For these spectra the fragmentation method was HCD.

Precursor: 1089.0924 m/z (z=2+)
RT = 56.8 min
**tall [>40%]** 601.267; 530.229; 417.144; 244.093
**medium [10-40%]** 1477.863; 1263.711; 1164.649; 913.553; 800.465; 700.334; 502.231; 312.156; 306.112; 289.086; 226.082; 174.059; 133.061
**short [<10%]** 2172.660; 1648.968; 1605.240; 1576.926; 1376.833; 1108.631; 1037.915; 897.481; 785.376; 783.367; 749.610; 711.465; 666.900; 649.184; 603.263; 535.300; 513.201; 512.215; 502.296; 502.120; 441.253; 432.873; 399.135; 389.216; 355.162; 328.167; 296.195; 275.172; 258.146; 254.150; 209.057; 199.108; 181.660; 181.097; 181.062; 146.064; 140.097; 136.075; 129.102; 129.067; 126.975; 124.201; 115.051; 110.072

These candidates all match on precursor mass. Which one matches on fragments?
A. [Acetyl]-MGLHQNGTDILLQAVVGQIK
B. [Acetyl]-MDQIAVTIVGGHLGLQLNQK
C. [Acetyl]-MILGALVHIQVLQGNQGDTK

Final answer: B, [Acetyl]-MDQIAVTIVGGHLGLQLNQK. Match counts for b and y ions: 1 for A, 15 for B and 1 for C.

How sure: almost certain
Ions assigned:
| m/z | ion |
|---|---|
| 110.072 | immonium H |
| 115.051 | internal-GG |
| 129.102 | y1-H2O |
| 146.064 | a1 |
| 174.059 | b1 |
| 244.093 | internal-DQ |
| 258.146 | y2-NH3 |
| 275.172 | y2 |
| 289.086 | b2 |
| 389.216 | y3 |
| 399.135 | b3-H2O |
| 417.144 | b3 |
| 502.231 | a4 |
| 502.296 | y4 |
| 512.215 | b4-H2O |
| 513.201 | b4-NH3 |
| 530.229 | b4 |
| 601.267 | b5 |
| 700.334 | b6 |
| 783.367 | b7-H2O |
| 800.465 | y7 |
| 913.553 | y8 |
| 1164.649 | y11 |
| 1263.711 | y12 |
| 1477.863 | y14 |
| 1576.926 | y15 |